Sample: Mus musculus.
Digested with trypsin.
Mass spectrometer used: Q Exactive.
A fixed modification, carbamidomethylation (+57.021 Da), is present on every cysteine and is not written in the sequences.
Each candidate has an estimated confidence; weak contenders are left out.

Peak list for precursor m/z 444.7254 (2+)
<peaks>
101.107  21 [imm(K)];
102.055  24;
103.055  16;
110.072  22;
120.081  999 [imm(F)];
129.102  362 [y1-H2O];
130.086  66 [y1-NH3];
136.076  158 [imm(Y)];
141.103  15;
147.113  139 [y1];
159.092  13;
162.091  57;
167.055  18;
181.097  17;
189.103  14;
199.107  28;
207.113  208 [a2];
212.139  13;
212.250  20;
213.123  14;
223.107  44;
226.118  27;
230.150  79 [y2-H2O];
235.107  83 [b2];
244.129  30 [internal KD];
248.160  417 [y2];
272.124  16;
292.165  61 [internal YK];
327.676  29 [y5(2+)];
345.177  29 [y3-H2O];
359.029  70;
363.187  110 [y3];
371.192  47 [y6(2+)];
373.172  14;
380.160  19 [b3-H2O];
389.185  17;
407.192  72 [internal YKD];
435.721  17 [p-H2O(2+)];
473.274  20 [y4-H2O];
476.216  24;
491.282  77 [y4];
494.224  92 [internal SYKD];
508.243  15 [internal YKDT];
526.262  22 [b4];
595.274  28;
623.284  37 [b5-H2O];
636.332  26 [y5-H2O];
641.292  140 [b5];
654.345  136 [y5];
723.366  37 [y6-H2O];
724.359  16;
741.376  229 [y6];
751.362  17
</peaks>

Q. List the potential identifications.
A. {"FSYKDTK": "99%"}